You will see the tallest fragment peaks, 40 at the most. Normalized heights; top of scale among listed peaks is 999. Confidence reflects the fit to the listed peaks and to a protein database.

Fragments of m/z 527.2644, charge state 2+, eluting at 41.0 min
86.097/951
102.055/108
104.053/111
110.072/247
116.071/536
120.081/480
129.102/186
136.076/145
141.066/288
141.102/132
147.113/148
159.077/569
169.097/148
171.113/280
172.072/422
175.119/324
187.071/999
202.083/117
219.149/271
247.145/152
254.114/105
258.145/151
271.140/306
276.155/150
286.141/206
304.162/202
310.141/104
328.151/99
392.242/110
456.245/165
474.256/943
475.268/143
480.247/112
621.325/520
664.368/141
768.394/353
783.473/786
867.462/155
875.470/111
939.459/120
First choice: GEVFFPTEK
Estimated probability: 99%
Modifications: none | Chemical formula: C50H72N10O15 | Monoisotopic mass: 1052.5179 Da | Intensity explained: 50% | Organism: Frankia alni | Residues the ladder does not order: G1-E2, P6-T7
Fragment ions: 102.055 imm(E), 120.081 imm(F), 129.102 y1-H2O, 147.113 y1, 159.077 a2, 187.071 b2, 219.149 int(VF-CO), 247.145 int(VF), 258.145 a3, 276.155 y2, 286.141 b3, 310.141 int(PTE-H2O), 328.151 int(PTE), 456.245 y4-H2O, 474.256 y4, 621.325 y5, 768.394 y6, 867.462 y7

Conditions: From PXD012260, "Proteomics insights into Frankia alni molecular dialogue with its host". Sample species: Frankia alni ACN14a. Sample details: strain: ACN14a. The proteins underwent trypsin digestion. Instrument: Q Exactive.